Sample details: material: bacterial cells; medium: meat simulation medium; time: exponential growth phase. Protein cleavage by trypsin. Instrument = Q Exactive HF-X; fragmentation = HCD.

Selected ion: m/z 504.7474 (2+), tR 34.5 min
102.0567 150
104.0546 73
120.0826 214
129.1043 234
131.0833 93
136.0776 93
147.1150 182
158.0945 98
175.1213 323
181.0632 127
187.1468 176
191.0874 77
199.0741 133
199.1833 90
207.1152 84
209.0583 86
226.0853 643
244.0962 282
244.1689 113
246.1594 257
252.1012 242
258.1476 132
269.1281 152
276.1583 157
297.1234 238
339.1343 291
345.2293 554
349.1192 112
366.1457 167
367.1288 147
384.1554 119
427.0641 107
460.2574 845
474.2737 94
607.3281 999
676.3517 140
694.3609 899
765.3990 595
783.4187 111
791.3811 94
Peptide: ENASFDVAR
Estimated probability: 99%
Modifications: none
Elemental formula: C42H65N13O16
Theoretical neutral mass: 1007.4672 Da
Precursor mass error: +12.9 ppm
Intensity explained: 65%
Cleavages seen: 7 of 8
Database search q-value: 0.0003
Source protein: Adenylosuccinate lyase (purB, A0AAW9K0A9)
Location: 50-58
Order not shown by the fragments: E1-N2
Assignments:
175.1213	y1 +R
246.1594	y2 +A
345.2293	y3 +V
460.2574	y4 +D
607.3281	y5 +F
694.3609	y6 +S
765.3990	y7 +A
244.0962	b2 +EN
158.0945	y1-NH3
676.3517	y6-H2O
226.0853	b2-H2O
297.1234	b3-H2O
384.1554	b4-H2O
102.0567	a1
120.0826	immonium F